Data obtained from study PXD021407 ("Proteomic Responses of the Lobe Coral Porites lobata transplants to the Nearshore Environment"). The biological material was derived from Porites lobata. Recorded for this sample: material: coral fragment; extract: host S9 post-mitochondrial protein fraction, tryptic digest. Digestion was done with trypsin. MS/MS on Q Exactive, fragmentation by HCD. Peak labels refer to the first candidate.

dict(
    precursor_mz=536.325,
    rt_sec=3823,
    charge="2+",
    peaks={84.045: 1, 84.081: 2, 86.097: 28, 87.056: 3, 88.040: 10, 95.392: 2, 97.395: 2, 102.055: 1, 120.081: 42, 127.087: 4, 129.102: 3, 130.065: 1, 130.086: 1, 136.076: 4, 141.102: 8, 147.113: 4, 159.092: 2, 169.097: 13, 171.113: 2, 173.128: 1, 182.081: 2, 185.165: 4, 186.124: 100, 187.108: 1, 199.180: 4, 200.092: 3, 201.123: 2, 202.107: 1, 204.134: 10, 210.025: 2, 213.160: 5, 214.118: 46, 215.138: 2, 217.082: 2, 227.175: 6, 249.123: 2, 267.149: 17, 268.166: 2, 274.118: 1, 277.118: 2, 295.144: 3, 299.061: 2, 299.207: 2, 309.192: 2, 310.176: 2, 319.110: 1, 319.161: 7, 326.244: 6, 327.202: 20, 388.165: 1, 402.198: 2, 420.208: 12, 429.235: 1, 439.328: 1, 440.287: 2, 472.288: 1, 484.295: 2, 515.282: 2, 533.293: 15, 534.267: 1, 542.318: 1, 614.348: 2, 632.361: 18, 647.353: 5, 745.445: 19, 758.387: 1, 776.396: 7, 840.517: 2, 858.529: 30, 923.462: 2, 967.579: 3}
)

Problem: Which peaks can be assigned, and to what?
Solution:
  84.081 K-17 immonium
  86.097 L/I immonium
  87.056 a1
  88.040 D immonium
  129.102 y1-18
  130.086 y1-17
  147.113 y1
  185.165 int. VL-28
  186.124 a2
  187.108 y2-17
  199.180 int. LL-28
  204.134 y2
  213.160 int. VL
  214.118 b2
  215.138 int. LT
  217.082 int. TD
  227.175 int. LL
  267.149 y5^2+
  299.207 a3
  309.192 b3-18
  310.176 b3-17
  319.161 y3
  326.244 int. VLL
  327.202 b3
  402.198 y4-18
  420.208 y4
  429.235 int. VLTD
  439.328 int. LLVL
  440.287 b4
  515.282 y5-18
  533.293 y5
  614.348 y6-18
  632.361 y6
  745.445 y7
  840.517 y8-18
  858.529 y8

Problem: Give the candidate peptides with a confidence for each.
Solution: NVLLVLTDGK
Confidence: very strong, 99%

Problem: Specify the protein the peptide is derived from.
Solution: VWFA domain-containing protein (PLOB_00034570, A0ABN8S3K8), residues 141 to 150 (shared; other genes: 1).

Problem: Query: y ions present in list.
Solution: y1, y2, y3, y4, y5, y6, y7 and y8.